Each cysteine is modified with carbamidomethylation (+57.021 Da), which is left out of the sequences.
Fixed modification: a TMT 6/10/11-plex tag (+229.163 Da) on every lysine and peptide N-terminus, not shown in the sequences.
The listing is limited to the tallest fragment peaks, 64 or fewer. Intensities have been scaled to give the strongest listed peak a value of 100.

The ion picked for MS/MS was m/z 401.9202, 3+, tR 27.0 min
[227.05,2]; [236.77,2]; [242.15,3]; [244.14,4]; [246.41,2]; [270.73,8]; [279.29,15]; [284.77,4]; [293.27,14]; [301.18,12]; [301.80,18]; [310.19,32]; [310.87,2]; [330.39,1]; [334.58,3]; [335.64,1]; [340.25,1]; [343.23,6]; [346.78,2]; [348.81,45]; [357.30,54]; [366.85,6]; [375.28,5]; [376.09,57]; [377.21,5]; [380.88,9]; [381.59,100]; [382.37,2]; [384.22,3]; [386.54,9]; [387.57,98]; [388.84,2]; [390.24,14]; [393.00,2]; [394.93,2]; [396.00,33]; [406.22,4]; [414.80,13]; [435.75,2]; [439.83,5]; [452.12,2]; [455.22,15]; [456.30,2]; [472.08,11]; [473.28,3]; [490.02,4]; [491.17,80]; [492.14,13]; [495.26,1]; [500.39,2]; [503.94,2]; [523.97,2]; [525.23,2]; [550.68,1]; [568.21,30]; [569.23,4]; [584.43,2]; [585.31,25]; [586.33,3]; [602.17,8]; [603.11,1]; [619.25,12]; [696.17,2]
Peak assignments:
mz,ion
376.09,y1+ +K
387.57,y6++
301.18,b4++
386.54,b6++ +IG
414.80,b7++ +G
348.81,b5-H2O++
396.00,precursor-H2O+++
377.21,y1+ M+1
Candidate peptides: {"NSGIIGGK": 0.50}
Measured neutral mass: 1202.739 Da

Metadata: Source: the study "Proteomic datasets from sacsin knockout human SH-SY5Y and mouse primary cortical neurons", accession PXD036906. The sample under study is from Mus musculus. The proteins had been digested by trypsin. The peptide ions were fragmented by CID. Fragment m/z values are accurate only to about 0.5.